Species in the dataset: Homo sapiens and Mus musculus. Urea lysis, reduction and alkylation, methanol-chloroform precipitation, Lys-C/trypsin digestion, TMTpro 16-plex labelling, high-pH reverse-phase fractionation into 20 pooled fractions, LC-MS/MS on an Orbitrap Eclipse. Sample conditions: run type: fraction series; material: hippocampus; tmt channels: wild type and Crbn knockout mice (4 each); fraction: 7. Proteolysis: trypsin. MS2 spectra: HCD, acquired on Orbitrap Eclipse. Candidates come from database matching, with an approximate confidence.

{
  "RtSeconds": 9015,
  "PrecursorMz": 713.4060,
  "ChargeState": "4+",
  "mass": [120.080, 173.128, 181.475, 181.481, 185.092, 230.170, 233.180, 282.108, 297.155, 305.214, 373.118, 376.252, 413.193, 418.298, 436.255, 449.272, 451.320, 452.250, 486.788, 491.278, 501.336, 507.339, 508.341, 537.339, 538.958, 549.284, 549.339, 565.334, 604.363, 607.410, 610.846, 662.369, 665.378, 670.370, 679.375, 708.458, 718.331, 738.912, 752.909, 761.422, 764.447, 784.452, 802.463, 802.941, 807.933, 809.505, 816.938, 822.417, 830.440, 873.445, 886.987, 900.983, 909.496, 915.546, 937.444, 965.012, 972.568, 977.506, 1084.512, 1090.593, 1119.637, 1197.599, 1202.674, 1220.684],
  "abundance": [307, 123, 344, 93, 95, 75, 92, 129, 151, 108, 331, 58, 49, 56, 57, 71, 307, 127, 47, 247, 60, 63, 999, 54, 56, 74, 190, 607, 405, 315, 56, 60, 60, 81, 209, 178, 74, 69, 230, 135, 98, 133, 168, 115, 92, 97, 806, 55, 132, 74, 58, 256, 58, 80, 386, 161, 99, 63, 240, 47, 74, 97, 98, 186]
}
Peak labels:
451.320	y1
508.341	y2
607.410	y3
708.458	y4
809.505	y5
376.252	b1
491.278	b2
604.363	b3
802.463	b5
915.546	b6
972.568	b7
1119.637	b8
1220.684	b9
679.375	b10^2
752.909	b11^2
816.938	b12^2
900.983	b14^2
965.012	b15^2
784.452	b5-H2O
1202.674	b9-H2O
670.370	b10-H2O^2
807.933	b12-H2O^2
297.155	int QPA
413.193	int HFQ
120.080	imm(F)
305.214	intact tag
Call: (+304.21)-ADLPTLGFTHFQPAQLTTVGK(+304.21) (99%)
Elemental formula: C119[13C]14H210N28[15N]4O36; Theoretical neutral mass: 2849.5937 Da; Mass error: +0.4 ppm; Backbone bonds with an ion: 18 of 20; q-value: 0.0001; Protein: Adenylosuccinate lyase (Adsl, P54822); Organism: Mus musculus; Measured neutral mass: 2849.595 Da; Order taken from the database: P4-T5, P13-A14